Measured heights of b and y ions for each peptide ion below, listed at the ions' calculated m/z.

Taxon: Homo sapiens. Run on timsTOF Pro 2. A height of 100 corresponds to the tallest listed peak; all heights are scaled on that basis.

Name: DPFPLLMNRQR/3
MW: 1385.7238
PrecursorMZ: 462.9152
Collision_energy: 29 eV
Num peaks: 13
352.685 56 y5^2
360.155 61 b3
409.227 47 y6^2
457.208 53 b4
465.769 100 y7^2
570.292 37 b5
636.356 41 y10^2
704.362 63 y5
814.417 38 b7
817.446 42 y6
930.530 52 y7
1027.583 20 y8
1174.651 6 y9

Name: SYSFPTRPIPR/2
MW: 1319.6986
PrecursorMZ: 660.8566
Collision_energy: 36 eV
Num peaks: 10
251.103 73 b2
338.135 95 b3
482.309 87 y4
582.256 100 b5
836.510 28 y7
839.405 73 b7
936.457 47 b8
1049.542 68 b9
1070.611 76 y9
1146.594 52 b10

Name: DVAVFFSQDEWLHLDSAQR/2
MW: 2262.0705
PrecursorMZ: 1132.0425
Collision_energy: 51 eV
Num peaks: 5
286.140 100 b3
576.274 66 y5
689.358 59 y6
826.417 96 y7
939.501 76 y8

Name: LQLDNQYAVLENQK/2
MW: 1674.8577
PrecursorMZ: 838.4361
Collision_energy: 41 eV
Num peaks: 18
242.150 67 b2
275.171 37 y2
389.214 51 y3
470.261 28 b4
518.257 91 y4
584.304 63 b5
631.341 71 y5
712.362 29 b6
730.409 41 y6
801.446 100 y7
875.426 34 b7
946.463 14 b8
964.510 36 y8
1045.531 28 b9
1092.568 55 y9
1206.611 25 y10
1321.638 32 y11
1434.722 27 y12

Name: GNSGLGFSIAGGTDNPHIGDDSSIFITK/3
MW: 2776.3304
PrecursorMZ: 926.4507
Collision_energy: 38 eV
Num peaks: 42
259.104 9 b3
316.125 60 b4
361.245 43 y3
429.209 27 b5
486.231 31 b6
508.313 52 y4
598.314 52 y11^2
621.397 10 y5
633.299 27 b7
666.843 32 y12^2
708.429 5 y6
715.370 26 y13^2
720.331 33 b8
772.391 47 y14^2
791.866 92 b17^2
795.461 28 y7
829.905 31 y15^2
833.415 78 b9
848.408 35 b18^2
880.429 52 y16^2
904.452 16 b10
908.939 67 y17^2
910.488 20 y8
937.450 58 y18^2
961.474 20 b11
972.969 71 y19^2
991.946 26 b21^2
1025.515 22 y9
1029.510 33 y20^2
1073.027 100 y21^2
1078.978 4 b23^2
1082.536 24 y10
1119.543 33 b13
1146.561 32 y22^2
1175.072 67 y23^2
1231.614 56 y24^2
1234.570 54 b14
1260.124 54 y25^2
1303.640 17 y26^2
1332.679 31 y12
1348.613 26 b15
1429.732 17 y13

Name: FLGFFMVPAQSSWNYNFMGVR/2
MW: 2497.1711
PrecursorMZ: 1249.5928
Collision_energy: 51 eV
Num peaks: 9
609.318 58 y5
612.318 74 b5
743.359 71 b6
842.427 100 b7
886.424 46 y7
939.480 42 b8
1000.467 37 y8
1273.578 31 y10
1656.759 66 y14

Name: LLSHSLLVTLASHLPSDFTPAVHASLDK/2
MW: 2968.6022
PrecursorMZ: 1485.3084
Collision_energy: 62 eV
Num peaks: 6
533.293 100 y5
651.382 57 b6
764.466 98 b7
769.420 35 y7
863.535 75 b8
1077.667 33 b10

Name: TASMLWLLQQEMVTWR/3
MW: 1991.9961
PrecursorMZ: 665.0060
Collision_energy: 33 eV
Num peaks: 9
462.246 7 y3
504.249 100 b5
561.314 40 y4
690.328 36 b6
692.355 39 y5
821.397 59 y6
949.456 40 y7
1044.555 38 b9
1077.515 42 y8

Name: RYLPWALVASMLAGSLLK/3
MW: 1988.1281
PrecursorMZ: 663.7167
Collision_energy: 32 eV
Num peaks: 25
358.698 54 b5^2
373.281 85 y3
394.216 46 b6^2
416.752 57 y8^2
450.758 78 b7^2
460.313 46 y4
500.292 62 b8^2
517.334 52 y5
530.309 59 b4
535.811 60 b9^2
588.372 58 y6
701.389 56 b12^2
701.456 85 y7
716.388 34 b5
787.425 100 b6
832.496 71 y8
900.509 83 b7
919.528 80 y9
990.565 52 y10
999.577 51 b8
1070.615 32 b9
1089.634 67 y11
1157.647 5 b10
1202.718 38 y12
1288.687 31 b11